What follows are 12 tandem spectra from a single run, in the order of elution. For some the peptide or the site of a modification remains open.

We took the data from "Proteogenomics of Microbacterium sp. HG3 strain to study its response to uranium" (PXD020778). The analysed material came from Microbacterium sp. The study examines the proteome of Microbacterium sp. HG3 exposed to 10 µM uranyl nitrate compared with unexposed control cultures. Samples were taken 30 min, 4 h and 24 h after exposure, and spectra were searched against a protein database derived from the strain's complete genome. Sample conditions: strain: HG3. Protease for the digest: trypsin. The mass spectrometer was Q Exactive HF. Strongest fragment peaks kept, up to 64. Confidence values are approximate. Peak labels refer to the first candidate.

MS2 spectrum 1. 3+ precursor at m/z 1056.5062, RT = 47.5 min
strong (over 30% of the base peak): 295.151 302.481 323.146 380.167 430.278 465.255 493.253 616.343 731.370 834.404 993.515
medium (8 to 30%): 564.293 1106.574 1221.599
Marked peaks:
| m/z | ion |
|---|---|
| 295.15 | a4 |
| 323.15 | b4 |
| 380.17 | b5 |
| 430.28 | y4 |
| 465.26 | a6 |
| 493.25 | b6 |
| 564.29 | b7 |
| 616.34 | y6 |
| 731.37 | y7 |
| 993.52 | y9 |
| 1221.60 | y11 |
Putative peptide: AGGHGIAQATQLQGKEM[+15.9949]SYNNYVDADAALR picked at isotope +2 (prob. 50%); alternatively AGGHGIAQATQ[+0.9840]LQGKEM[+15.9949]SYNNYVDADAALR picked at isotope +1 (prob. 15%); alternatively AGGHGIAQ[+0.9840]ATQLQGKEM[+15.9949]SYNNYVDADAALR picked at isotope +1 (prob. 15%)
Observed mass: 3166.497 Da (M+2 peak)

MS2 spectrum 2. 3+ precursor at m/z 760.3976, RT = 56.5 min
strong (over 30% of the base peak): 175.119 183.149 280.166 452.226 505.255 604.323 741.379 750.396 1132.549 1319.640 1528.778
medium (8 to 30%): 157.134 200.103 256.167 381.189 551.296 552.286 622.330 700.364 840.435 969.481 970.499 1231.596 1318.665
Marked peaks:
| m/z | ion |
|---|---|
| 175.12 | y1 |
| 200.10 | int(AQ) |
| 381.19 | b4 |
| 452.23 | b5 |
| 505.26 | y4 |
| 551.30 | b6 |
| 604.32 | y5 |
| 622.33 | b7 |
| 741.38 | y6 |
| 750.40 | b8 |
| 840.44 | y7 |
| 969.48 | y8 |
| 1132.55 | y9 |
| 1318.67 | y11 |
| 1528.78 | y13 |
Putative peptide: AATHAVAQPLSVYEVHVGSWR picked at isotope +1 (prob. 99%)
Modified residues: none | Molecular formula: C103H156N30O29 | Explained intensity: 77% | Observed mass: 2278.171 Da (M+1 peak)

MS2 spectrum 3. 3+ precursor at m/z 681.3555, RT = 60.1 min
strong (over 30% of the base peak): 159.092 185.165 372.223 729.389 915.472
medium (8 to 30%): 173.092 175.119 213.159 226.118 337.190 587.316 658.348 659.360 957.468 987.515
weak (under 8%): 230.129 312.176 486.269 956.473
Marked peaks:
| m/z | ion |
|---|---|
| 159.09 | W immonium |
| 173.09 | int(AT) |
| 185.17 | a2 |
| 213.16 | b2 |
| 226.12 | int(PQ) |
| 372.22 | y3 |
| 486.27 | y4 |
| 587.32 | y5 |
| 658.35 | y6 |
| 729.39 | y7 |
| 915.47 | y8 |
| 956.47 | b9 |
| 957.47 | b9 isotope |
Putative peptide: VITNAEEAQVAWAATNPQK picked at isotope +1 (prob. 90%)
Modified residues: none | Molecular formula: C89H141N25O30 | Explained intensity: 88% | Observed mass: 2041.045 Da (M+1 peak)

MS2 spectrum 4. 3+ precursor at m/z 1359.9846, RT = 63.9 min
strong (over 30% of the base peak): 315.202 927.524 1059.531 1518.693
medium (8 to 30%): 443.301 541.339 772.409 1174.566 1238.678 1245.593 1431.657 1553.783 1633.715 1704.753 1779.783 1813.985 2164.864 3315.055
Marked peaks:
| m/z | ion |
|---|---|
| 315.20 | y3 |
| 443.30 | y4 |
| 541.34 | b5 |
| 927.52 | b9 |
| 1059.53 | y10 |
| 1174.57 | y11 |
| 1238.68 | b12 |
| 1245.59 | y12 |
| 1431.66 | y14 |
| 1518.69 | y15 |
| 1633.72 | y16 |
| 1704.75 | y17 |
| 1813.99 | b17 |
Putative peptide: VKVVDSNGKPVDLSDFIVTDDEADSADADSAEAEEKPAK picked at isotope +1 (prob. 90%)
Modified residues: none | Molecular formula: C172H274N44O70 | Explained intensity: 84% | Observed mass: 4076.932 Da (M+1 peak)

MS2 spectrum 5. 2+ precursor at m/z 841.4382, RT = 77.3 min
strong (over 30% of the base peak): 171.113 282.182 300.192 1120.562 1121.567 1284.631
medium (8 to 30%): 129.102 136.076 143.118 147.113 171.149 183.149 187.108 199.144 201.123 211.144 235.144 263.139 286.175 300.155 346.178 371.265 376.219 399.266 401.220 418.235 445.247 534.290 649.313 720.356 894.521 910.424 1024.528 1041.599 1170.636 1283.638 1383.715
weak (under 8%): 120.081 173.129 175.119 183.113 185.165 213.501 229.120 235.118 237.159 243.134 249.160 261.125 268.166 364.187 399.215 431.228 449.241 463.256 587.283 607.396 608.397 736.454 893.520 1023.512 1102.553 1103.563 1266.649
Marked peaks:
| m/z | ion |
|---|---|
| 129.10 | y1-H2O |
| 136.08 | Y immonium |
| 147.11 | y1 |
| 173.13 | a2 |
| 183.11 | b2-H2O |
| 201.12 | b2 |
| 268.17 | int(SVV-H2O) |
| 282.18 | b3-H2O |
| 286.18 | int(SVV) |
| 300.19 | b3 |
| 371.27 | a4 |
| 376.22 | y3 |
| 399.27 | b4 |
| 401.22 | int(PIW[+3.9949]) |
| 449.24 | int(SVVY) |
| 534.29 | y5 |
| 587.28 | int(PIW[+3.9949]AD) |
| 649.31 | y6 |
| 720.36 | y7 |
| 910.42 | y8 |
| 1023.51 | y9 |
| 1102.55 | y10-H2O |
| 1103.56 | y10-H2O isotope |
| 1120.56 | y10 |
| 1283.64 | y11 |
Putative peptide: LSVVYPIW[+3.9949]ADSATQK (prob. 90%)
Modified residues: oxidation to kynurenine on W8 | Molecular formula: C77H120N18O24 | Explained intensity: 47% | Observed mass: 1680.862 Da

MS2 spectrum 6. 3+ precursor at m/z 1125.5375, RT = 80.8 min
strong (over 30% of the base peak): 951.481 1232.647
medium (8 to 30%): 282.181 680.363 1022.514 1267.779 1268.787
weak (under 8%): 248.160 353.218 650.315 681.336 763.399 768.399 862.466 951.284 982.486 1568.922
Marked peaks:
| m/z | ion |
|---|---|
| 248.16 | y2 |
| 282.18 | int(APL) |
| 353.22 | int(APLA) |
| 680.36 | y6 |
| 763.40 | b8 |
| 862.47 | b9 |
| 951.48 | y9 |
| 1022.51 | y10 |
| 1232.65 | y12 |
Putative peptide: IVFSSSAAVYEGESGAGVDEDAPLAPSSPYATTK picked at isotope +1 (prob. 60%)
Observed mass: 3373.591 Da (M+1 peak)

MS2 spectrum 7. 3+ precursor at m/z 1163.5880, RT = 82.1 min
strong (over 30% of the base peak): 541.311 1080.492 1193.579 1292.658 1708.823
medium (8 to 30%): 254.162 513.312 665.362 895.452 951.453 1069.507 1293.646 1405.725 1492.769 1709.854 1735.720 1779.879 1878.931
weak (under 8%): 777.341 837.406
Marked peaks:
| m/z | ion |
|---|---|
| 254.16 | b2 |
| 513.31 | a5 |
| 541.31 | b5 |
| 665.36 | y5 |
| 837.41 | y7 |
| 895.45 | b9 |
| 951.45 | y8 |
| 1080.49 | y9 |
| 1193.58 | y10 |
| 1292.66 | y11 |
| 1405.73 | y12 |
| 1492.77 | y13 |
| 1708.82 | y15 |
| 1779.88 | b17 |
| 1878.93 | y17 |
Putative peptide: RPSTVPGAEGKDEWVVASESLVLENGDYEVVR picked at isotope +1 (prob. 90%)
Modified residues: none | Molecular formula: C152H239N41O53 | Explained intensity: 89% | Observed mass: 3487.742 Da (M+1 peak)

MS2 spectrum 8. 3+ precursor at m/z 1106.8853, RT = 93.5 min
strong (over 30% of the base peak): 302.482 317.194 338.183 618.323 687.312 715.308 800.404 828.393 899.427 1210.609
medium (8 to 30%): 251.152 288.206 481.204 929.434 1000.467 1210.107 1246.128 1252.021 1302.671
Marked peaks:
| m/z | ion |
|---|---|
| 251.15 | int(HL) |
| 317.19 | y3 |
| 481.20 | int(IDDH) |
| 618.32 | y6 |
| 687.31 | a6 |
| 715.31 | b6 |
| 828.39 | b7 |
| 899.43 | b8 |
| 1210.11 | y23++ |
| 1210.61 | y23++ isotope |
Putative peptide: SFIDDHLAPTGVISEGDFDRVVITDSVDAAR picked at isotope +1 (prob. 60%)
Observed mass: 3317.634 Da (M+1 peak)

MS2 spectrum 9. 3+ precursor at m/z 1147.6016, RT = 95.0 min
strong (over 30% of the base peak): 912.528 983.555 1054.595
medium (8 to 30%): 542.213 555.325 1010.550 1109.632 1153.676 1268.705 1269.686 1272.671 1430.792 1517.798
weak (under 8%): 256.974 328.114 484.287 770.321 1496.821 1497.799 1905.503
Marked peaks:
| m/z | ion |
|---|---|
| 328.11 | int(PDD) |
| 484.29 | b4 |
| 542.21 | int(PDDVD) |
| 555.33 | b5 |
| 912.53 | y9 |
| 983.56 | y10 |
| 1010.55 | b10 |
| 1054.60 | y11 |
| 1109.63 | b11 |
| 1153.68 | y12 |
| 1268.71 | y13 |
| 1272.67 | b12 |
| 1430.79 | b14 |
| 1496.82 | y15 |
| 1517.80 | b15 |
Putative peptide: DRLVAPVTTGVYSASPDDVDIDVAAPGLNAALTR picked at isotope +1 (prob. 90%)
Modified residues: none | Molecular formula: C149H243N41O52 | Explained intensity: 89% | Observed mass: 3439.783 Da (M+1 peak)

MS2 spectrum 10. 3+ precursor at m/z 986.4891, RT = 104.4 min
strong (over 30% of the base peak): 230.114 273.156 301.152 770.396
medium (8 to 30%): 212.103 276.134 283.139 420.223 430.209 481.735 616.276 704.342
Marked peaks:
| m/z | ion |
|---|---|
| 212.10 | b3-H2O |
| 230.11 | b3 |
| 273.16 | a4 |
| 276.13 | int(GAF) |
| 283.14 | b4-H2O |
| 301.15 | b4 |
| 430.21 | b5-H2O |
| 616.28 | b7-NH3 |
| 704.34 | b8 |
| 770.40 | y5 |
Putative peptide: TAGAFANAQTAESAGAAIAAAALADEYRFR picked at isotope +1 (prob. 45%); alternatively TAGAFAN[+0.9840]AQTAESAGAAIAAAALADEYRFR (prob. 10%)
Observed mass: 2956.445 Da (M+1 peak)

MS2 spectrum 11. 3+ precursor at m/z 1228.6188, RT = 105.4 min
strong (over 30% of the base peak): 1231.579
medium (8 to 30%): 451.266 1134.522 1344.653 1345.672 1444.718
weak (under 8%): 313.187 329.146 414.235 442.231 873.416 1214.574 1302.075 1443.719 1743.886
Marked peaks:
| m/z | ion |
|---|---|
| 313.19 | b4 |
| 329.15 | int(AGAE) |
| 414.24 | a5 |
| 442.23 | b5 |
| 451.27 | y3 |
| 873.42 | y7 |
| 1134.52 | y10 |
| 1231.58 | y11 |
| 1344.65 | y12 |
| 1443.72 | y13 |
| 1444.72 | y13 isotope |
Putative peptide: IAGAEPVALWHGSHDLEGVDALVLPGGFSYGDYLR picked at isotope +2 (prob. 60%)
Observed mass: 3682.835 Da (M+2 peak)

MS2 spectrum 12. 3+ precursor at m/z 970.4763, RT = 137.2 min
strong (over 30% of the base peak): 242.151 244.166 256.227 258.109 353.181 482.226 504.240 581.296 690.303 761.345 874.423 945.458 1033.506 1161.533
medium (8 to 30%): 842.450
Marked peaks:
| m/z | ion |
|---|---|
| 242.15 | int(GAL) |
| 258.11 | int(AAD) |
| 504.24 | y4 |
| 690.30 | y6 |
| 761.35 | y7 |
| 874.42 | y8 |
| 945.46 | y9 |
| 1161.53 | y11 |
Putative peptide: AYNLDQVM[+15.9949]DGALDPIIESAIAADEEAR picked at isotope +3 (prob. 55%)
Observed mass: 2908.407 Da (M+3 peak)